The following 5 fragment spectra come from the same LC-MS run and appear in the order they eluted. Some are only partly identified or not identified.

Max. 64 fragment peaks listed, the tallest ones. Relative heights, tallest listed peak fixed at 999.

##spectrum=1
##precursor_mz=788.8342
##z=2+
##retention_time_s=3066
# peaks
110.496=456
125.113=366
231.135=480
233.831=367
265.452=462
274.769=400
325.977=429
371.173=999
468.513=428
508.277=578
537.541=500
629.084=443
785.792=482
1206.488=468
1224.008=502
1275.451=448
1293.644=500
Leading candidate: C[Carbamidomethyl]PLSGAC[Carbamidomethyl]YC[Carbamidomethyl]PTYK (tentative, 60%)
Fragment annotation: b3 = 371.173; y4 = 508.277; y10 = 1206.488

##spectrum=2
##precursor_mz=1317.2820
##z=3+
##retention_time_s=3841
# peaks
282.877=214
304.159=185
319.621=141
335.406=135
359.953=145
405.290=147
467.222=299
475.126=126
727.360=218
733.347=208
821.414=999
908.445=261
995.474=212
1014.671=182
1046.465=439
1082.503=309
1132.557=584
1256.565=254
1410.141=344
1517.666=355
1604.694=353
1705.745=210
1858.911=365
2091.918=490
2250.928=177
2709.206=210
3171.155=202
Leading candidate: LTGQDYKPGTAPPISSSSAPSTTTSSSSSSSSSPSGLYER (good, 90%)
Monoisotopic mass: 3948.8349 Da; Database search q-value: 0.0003
Fragment annotation: y7 = 821.414; b11 = 1132.557; y21 = 2091.918; y21^2 = 1046.465; b19 = 1858.911; y15 = 1517.666; y16 = 1604.694; y10 = 1082.503; y3 = 467.222; y8 = 908.445; y12 = 1256.565; y9 = 995.474; y17 = 1705.745; y2 = 304.159

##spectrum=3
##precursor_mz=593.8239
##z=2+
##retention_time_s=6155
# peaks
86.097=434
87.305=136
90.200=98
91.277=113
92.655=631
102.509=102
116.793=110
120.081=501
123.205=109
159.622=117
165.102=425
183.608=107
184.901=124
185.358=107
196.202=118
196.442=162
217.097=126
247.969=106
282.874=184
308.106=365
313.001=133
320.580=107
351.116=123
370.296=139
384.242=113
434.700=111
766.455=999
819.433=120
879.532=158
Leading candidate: FC[Carbamidomethyl]LPAVLNPR (tentative, 60%)
Fragment annotation: y7 = 766.455; imm. F = 120.081; imm. L/I = 86.097; b2 = 308.106; y8 = 879.532

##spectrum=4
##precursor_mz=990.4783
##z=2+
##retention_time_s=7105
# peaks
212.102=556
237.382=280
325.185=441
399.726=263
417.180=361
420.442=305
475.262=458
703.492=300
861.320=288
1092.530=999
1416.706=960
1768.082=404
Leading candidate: LGMDFPNLPYLEDGDRK (good, 90%)
Monoisotopic mass: 1978.9459 Da; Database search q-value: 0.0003
Fragment annotation: y9 = 1092.530; y12 = 1416.706; internal-PN = 212.102; y4 = 475.262; internal-PNL = 325.185; b4 = 417.180

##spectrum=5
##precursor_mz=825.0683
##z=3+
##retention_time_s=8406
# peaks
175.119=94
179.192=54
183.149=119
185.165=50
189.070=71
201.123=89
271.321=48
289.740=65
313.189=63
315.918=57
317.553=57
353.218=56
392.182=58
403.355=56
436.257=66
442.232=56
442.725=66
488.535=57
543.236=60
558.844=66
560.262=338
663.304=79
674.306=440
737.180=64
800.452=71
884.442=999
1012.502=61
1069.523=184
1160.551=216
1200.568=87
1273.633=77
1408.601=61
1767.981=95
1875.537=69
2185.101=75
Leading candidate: GPSVLAEDYLDIMGQPINPQC[Carbamidomethyl]R (good, 90%)
Monoisotopic mass: 2472.1777 Da; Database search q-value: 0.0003
Fragment annotation: y7 = 884.442; y5 = 674.306; y4 = 560.262; b11 = 1160.551; y9 = 1069.523; y1 = 175.119; y10 = 1200.568; b12 = 1273.633; internal-MG = 189.070; y7^2 = 442.725; b5-H2O = 436.257; y8 = 1012.502; y4-NH3 = 543.236; internal-DYL = 392.182

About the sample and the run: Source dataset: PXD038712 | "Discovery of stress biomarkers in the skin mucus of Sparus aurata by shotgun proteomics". The analysed material came from Sparus aurata. The enzyme used for digestion was trypsin. Instrument = Q Exactive.